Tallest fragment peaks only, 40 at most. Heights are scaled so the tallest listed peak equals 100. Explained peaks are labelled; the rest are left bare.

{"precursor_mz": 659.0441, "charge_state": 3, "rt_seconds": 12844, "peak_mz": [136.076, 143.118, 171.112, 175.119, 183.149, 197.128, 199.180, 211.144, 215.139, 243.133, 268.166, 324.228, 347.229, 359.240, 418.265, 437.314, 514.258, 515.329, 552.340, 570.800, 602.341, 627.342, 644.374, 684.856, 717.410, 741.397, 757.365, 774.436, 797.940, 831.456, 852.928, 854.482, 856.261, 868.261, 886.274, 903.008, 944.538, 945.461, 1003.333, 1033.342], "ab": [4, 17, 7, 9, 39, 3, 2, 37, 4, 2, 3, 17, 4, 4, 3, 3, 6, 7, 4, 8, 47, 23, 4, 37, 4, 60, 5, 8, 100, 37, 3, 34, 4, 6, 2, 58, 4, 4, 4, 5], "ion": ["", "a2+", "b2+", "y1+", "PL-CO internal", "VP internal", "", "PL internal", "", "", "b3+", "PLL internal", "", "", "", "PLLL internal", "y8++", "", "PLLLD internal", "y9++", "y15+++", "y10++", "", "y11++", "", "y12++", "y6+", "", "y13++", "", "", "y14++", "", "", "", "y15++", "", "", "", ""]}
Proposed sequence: AVPLLLDLLNRPC(cam)PVER
Match confidence: 0.99
Runners-up: -
Formula: C88H151N25O24S
Error: +1.0 ppm
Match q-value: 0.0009
Observed mass: 1974.110 Da

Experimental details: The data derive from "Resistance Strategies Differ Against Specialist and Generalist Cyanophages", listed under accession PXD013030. Enzyme used for proteolysis: trypsin. Tandem mass spectra were obtained on Q Exactive by means of HCD fragmentation.